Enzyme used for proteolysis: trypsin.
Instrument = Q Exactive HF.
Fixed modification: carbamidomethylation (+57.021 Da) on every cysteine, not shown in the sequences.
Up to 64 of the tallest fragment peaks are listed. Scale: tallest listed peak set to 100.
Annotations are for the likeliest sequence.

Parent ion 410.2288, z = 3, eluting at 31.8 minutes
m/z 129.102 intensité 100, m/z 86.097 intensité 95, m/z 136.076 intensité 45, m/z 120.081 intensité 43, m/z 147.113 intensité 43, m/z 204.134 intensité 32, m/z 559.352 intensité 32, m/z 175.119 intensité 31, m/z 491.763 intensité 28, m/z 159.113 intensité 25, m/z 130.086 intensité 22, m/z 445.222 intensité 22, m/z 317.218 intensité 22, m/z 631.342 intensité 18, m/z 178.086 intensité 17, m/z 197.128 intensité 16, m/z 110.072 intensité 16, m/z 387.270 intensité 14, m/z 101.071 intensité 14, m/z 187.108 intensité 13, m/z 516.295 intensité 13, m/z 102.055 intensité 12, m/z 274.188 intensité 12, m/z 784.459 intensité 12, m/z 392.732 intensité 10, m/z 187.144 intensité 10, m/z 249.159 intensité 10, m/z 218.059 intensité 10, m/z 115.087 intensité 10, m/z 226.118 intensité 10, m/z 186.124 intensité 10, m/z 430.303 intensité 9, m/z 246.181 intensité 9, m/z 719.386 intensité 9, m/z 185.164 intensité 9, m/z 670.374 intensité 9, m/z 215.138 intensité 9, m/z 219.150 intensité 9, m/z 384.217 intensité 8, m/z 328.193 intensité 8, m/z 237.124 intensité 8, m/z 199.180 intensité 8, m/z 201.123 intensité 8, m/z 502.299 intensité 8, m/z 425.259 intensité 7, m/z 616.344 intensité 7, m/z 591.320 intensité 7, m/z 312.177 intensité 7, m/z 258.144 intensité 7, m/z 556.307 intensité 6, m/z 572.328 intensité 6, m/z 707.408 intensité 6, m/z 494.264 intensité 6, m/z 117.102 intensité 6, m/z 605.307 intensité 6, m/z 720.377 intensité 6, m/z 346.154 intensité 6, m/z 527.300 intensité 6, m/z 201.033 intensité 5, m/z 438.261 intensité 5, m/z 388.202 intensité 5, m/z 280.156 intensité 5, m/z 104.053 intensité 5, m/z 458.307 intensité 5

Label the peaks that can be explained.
{"y1-H2O": 129.102, "Imm-L/I": 86.097, "y1": 147.113, "y2": 204.134, "y3++": 159.113, "y1-NH3": 130.086, "b4": 445.222, "y3": 317.218, "Imm-Q": 101.071, "y2-NH3": 187.108, "Imm-E": 102.055, "y7": 784.459, "y7++": 392.732, "b2": 218.059, "y2-H2O": 186.124, "y4": 430.303, "y6-NH3": 670.374, "y7-NH3++": 384.217, "b3": 346.154, "CKV internal": 388.202}

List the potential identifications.
  GCKVPQEILGK - confident, 99%

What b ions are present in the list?
b2, b3 and b4.

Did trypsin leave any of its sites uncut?
1 missed, following K3.